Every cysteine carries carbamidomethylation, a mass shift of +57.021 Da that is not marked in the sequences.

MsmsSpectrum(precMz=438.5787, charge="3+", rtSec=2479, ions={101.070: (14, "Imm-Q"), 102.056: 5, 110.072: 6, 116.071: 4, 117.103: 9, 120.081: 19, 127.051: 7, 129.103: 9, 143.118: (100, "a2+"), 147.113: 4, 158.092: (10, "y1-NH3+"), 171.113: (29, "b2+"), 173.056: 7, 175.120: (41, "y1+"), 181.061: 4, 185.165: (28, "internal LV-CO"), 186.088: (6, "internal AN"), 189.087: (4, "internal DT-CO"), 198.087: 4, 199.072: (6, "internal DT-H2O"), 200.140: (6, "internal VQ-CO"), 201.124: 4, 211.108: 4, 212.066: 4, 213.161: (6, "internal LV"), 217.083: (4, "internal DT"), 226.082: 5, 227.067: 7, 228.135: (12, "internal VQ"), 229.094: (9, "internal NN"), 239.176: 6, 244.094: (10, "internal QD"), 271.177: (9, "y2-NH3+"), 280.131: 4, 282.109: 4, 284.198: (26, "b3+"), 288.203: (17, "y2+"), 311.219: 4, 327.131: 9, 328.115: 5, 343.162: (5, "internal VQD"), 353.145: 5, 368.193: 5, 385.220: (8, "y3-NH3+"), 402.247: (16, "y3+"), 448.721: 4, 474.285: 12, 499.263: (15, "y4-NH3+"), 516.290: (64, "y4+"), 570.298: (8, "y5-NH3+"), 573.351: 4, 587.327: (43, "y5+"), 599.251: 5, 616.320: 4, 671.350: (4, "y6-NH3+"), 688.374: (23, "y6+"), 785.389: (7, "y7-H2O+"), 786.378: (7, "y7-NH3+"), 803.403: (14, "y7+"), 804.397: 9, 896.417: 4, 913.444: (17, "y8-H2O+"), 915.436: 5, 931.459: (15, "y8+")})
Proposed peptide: GLLVQDTANNIR (prob. 99%)

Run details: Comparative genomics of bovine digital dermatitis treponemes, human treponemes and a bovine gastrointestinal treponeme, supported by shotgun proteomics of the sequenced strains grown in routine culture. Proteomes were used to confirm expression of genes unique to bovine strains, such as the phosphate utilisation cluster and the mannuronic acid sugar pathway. Conditions of this sample: material: cell pellet. The digestion used trypsin. Acquisition was done on Q Exactive.